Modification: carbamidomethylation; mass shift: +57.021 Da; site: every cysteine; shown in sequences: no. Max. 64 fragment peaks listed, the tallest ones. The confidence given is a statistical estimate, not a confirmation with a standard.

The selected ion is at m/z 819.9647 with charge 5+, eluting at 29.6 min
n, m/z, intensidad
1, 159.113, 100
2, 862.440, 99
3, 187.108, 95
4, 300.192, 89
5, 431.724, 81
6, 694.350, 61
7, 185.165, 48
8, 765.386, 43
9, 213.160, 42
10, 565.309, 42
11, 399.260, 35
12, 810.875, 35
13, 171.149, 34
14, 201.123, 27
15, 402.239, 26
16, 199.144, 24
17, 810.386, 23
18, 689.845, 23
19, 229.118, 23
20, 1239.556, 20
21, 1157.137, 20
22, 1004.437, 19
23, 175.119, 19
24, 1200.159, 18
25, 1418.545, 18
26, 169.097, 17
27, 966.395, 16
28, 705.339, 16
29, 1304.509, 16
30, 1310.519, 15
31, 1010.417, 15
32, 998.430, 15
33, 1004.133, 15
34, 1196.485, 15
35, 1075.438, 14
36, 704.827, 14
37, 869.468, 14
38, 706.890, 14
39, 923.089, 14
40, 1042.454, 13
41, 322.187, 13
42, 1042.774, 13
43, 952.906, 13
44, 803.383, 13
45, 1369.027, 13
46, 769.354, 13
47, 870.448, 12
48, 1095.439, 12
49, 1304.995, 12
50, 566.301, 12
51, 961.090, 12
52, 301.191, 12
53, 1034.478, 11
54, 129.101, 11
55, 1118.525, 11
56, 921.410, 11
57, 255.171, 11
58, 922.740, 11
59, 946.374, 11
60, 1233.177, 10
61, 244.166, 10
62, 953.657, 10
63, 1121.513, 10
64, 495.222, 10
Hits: {"SVIVVEDDNDEDGDDLLHHHHGSHAGSSSGDPAEYNLR": "very likely"}
Monoisotopic mass: 4094.7863 Da | Mass error: +0.2 ppm | Explained intensity: 64% | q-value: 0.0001 | Protein: Prelamin-A/C (LMNA, A0AAA9SIS5) | Precursor neutral mass: 4094.787 Da | Order taken from the database: S1-V2, D7-N9, D10-E11, G13-H20, H21-S28, G30-D31, Y35-L37
Peak labels:
- a2, 159.113
- y7, 862.440
- b2, 187.108
- b3, 300.192
- y7^2+, 431.724
- y5, 694.350
- internal VI-CO, 185.165
- y6, 765.386
- internal VI, 213.160
- y4, 565.309
- b4, 399.260
- internal VV-CO, 171.149
- internal VE-CO, 201.123
- internal VV, 199.144
- internal VE, 229.118
- y32^3+, 1157.137
- y1, 175.119
- y33^3+, 1200.159
- b2-H2O, 169.097
- y29^3+, 1042.454
- y27^3+, 961.090
- y9, 1034.478
- y18^2+, 921.410
- y26^3+, 922.740
- y34^3+, 1233.177
- y10, 1121.513

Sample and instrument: Sampled organism(s): Bos taurus. Sample details: strain: Holstein; material: rumen epithelium. The enzyme used for digestion was trypsin. Spectra were recorded on Q Exactive HF using HCD fragmentation.